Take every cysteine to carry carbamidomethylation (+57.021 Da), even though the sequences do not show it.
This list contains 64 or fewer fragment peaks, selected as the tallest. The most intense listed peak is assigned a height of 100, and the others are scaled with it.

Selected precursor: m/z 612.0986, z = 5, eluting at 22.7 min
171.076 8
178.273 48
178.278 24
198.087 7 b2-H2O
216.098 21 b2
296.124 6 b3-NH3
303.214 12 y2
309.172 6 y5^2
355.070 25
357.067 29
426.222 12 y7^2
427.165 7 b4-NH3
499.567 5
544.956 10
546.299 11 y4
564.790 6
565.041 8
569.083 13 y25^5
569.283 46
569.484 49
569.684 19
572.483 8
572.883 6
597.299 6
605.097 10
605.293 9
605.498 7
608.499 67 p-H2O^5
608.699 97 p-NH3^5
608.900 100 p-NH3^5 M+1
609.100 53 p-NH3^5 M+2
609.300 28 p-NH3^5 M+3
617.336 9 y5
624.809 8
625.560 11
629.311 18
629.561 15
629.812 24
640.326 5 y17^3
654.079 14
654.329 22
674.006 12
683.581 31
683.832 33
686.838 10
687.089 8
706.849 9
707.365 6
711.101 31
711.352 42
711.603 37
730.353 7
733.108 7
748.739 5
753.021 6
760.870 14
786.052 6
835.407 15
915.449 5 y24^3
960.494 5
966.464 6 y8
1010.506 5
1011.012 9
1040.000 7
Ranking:
1) QSPMVEEHVTSAEERPIVADSFAQDKR [90%]
PTMs: none
Matched intensity: 39%
Bond coverage: 8 of 26
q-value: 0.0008
Stretches of unproven order: Q1-S2, M4-T10, S11-A19, S21-F22, Q24-D25, K26-R27

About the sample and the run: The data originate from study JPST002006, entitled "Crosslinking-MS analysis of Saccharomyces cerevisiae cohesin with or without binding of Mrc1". Origin (species): Saccharomyces cerevisiae. Proteins were proteolysed with trypsin. Note that the instrument was Orbitrap Fusion Lumos.